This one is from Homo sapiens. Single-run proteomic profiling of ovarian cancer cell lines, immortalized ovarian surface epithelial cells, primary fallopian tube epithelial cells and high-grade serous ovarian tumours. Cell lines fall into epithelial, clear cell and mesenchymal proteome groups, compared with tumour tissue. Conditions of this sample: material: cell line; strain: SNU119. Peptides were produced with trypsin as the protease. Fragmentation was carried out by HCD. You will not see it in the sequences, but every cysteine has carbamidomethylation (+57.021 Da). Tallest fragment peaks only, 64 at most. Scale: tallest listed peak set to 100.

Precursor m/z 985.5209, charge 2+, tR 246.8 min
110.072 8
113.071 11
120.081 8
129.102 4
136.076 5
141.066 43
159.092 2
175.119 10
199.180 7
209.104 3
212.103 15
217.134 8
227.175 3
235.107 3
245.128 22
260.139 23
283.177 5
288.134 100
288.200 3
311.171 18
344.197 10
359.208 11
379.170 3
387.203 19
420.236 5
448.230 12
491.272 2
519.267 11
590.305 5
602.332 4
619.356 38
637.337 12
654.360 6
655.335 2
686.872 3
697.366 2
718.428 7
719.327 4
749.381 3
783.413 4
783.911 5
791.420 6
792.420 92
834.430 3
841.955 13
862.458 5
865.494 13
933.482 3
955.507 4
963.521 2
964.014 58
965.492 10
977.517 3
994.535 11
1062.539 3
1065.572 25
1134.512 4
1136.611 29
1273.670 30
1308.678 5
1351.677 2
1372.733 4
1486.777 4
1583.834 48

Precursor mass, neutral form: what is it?
1969.027 Da. Working: subtract the proton mass 1.00728 from the m/z, then multiply by 2.

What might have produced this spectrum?
[+43.0058]-PFVPNVHAAEFVPSFLR, 0.99

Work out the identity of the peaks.
110.072: imm(H), 113.071: a1+, 120.081: imm(F), 141.066: b1+, 175.119: y1+, 209.104: int HA, 212.103: int PN, 235.107: int SF, 260.139: a2+, 288.134: b2+, 288.200: y2+, 311.171: int VPN, 344.197: int FVP, 359.208: a3+, 387.203: b3+, 448.230: int PNVH, 519.267: int PNVHA, 590.305: int PNVHAA, 602.332: y5-NH3+, 619.356: y5+, 637.337: y11++, 686.872: y12++, 697.366: b6+, 718.428: y6+, 783.413: y14-H2O++, 783.911: y14-NH3++, 792.420: y14++, 834.430: b7+, 841.955: y15++, 865.494: y7+, 977.517: y8-NH3+, 994.535: y8+, 1065.572: y9+, 1136.611: y10+, 1273.670: y11+, 1351.677: b12+, 1372.733: y12+, 1486.777: y13+, 1583.834: y14+

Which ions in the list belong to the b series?
b1, b2, b3, b6, b7 and b12.

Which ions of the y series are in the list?
y1, y2, y5, y6, y7, y8, y9, y10, y11, y12, y13, y14 and y15.